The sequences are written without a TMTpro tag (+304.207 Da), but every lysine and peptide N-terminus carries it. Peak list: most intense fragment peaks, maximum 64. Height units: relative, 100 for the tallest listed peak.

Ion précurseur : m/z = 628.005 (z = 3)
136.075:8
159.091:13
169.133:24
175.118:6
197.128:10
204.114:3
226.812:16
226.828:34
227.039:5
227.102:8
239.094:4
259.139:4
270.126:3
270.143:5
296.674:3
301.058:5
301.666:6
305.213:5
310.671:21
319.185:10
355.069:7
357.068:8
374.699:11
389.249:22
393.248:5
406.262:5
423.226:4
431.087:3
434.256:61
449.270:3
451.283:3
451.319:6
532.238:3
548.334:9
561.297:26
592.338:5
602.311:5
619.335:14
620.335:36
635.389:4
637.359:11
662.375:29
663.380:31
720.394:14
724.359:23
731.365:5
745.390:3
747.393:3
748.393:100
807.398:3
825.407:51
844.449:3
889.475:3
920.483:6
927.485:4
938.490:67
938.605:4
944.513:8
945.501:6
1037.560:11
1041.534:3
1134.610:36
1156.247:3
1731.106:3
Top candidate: EWQPVLTYGDLTR, probability 99%
Elemental formula: C80[13C]7H133N19[15N]2O25
Bond coverage: 10 of 12
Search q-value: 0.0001
Measured neutral mass: 1880.993 Da
Residues whose order the peaks leave open: G9-D10, L11-T12
Fragment ions:
136.075,Y immonium
159.091,W immonium
169.133,int. PV-CO
175.118,y1
197.128,int. PV
259.139,y2-NH3
305.213,cleaved tag
389.249,y3
406.262,a1
434.256,b1
561.297,y5
592.338,a2
620.335,b2
720.394,a3
724.359,y6
731.365,b3-NH3
748.393,b3
807.398,y7-H2O
825.407,y7
920.483,y8-H2O
927.485,b5-NH3
938.490,y8
944.513,b5
1037.560,y9
1134.610,y10

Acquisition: The protease here was trypsin. Data acquired on Orbitrap Fusion Lumos.